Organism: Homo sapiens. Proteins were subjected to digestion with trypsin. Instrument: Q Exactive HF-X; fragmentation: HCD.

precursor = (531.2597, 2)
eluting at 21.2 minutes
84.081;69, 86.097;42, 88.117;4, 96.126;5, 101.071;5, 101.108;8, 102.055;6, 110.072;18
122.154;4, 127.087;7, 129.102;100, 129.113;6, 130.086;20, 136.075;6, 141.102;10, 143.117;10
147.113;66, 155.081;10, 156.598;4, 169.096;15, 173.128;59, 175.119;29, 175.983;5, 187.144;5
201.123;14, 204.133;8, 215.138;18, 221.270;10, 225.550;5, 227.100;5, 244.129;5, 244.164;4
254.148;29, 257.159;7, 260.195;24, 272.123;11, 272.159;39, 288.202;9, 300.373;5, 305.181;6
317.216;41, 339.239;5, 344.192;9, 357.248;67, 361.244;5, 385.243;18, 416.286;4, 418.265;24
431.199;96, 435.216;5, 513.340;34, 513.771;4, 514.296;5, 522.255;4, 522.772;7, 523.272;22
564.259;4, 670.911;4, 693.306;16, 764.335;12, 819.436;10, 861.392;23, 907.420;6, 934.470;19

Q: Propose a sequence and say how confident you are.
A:
* SLPAEEGSSGK [very high, 99%]

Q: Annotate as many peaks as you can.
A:
- 129.102: y1-18
- 431.199: y9^2
- 84.081: Imm-K-17
- 147.113: y1
- 173.128: a2
- 86.097: Imm-L/I
- 861.392: y9
- 130.086: y1-17
- 693.306: y7
- 201.123: b2
- 764.335: y8
- 101.108: Imm-K
- 204.133: y2
- 102.055: Imm-E
- 435.216: y5
- 564.259: y6
- 522.255: parent-18^2

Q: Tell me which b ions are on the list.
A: b2.

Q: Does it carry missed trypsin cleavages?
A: Zero.